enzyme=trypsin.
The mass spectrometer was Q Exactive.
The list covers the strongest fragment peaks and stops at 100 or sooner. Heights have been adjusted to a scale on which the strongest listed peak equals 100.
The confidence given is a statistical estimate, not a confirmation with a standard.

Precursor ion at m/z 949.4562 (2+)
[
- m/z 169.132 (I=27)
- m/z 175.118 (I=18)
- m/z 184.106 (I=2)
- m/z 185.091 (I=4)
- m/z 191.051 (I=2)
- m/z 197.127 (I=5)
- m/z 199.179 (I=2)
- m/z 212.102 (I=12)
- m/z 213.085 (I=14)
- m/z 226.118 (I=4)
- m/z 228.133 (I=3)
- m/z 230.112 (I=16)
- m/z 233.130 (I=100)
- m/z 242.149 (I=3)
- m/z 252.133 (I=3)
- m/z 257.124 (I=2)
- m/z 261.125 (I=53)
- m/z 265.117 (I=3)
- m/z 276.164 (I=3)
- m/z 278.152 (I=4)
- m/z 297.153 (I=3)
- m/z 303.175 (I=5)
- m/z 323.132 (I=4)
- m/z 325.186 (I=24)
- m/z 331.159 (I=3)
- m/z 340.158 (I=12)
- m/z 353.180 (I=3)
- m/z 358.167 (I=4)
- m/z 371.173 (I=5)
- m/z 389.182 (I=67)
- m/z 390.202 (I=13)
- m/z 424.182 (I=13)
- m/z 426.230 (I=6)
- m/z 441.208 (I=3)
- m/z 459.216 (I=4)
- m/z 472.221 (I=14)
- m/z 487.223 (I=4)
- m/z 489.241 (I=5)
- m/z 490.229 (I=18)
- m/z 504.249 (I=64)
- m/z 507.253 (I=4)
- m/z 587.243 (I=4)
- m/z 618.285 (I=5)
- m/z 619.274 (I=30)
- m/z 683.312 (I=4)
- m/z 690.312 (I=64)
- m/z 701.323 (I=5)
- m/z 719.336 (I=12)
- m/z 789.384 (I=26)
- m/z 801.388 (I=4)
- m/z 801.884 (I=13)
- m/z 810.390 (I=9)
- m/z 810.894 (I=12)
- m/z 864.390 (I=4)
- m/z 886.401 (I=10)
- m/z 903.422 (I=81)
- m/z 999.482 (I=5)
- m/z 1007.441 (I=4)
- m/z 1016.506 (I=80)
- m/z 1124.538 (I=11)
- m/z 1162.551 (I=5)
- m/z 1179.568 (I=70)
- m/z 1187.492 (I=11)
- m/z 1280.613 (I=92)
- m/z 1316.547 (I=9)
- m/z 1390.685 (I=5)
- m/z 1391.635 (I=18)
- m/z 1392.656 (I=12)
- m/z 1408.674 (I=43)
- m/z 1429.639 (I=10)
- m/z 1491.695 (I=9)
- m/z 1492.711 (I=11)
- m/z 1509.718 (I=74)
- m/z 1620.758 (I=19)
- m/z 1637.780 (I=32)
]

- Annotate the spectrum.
  233.130 a2, 1280.613 y12, 903.422 y9, 1016.506 y10, 1509.718 y14, 1179.568 y11, 389.182 b3, 504.249 y5, 690.312 y7, 261.125 b2, 1408.674 y13, 1637.780 y15, 619.274 y6, 789.384 y8, 325.186 b3-CH4SO, 1620.758 y15-NH3, 175.118 y1, 490.229 b4, 1391.635 y13-NH3, 230.112 int QT, 472.221 b4-H2O, 340.158 int QTQ-H2O, 212.102 int QT-H2O, 810.894 y15-H2O++ 13C, 719.336 b6, 886.401 y9-NH3, 810.390 y15-H2O++, 426.230 b4-CH4SO, 999.482 y10-NH3, 303.175 y3, 371.173 b3-H2O, 1162.551 y11-NH3, 618.285 b5, 197.127 b2-CH4SO, 701.323 b6-H2O, 358.167 int QTQ, 459.216 int QTQT, 864.390 b7-H2O, 487.223 y5-NH3, 265.117 int TY, 228.133 int LN, 242.149 int IQ, 331.159 int TQT

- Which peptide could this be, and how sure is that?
  M[Oxidation]IQTQTYLNVADNSGAR - firm

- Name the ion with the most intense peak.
  That's a2 at m/z 233.130, in other words the first 2 residues (MI), charge 1+, minus CO.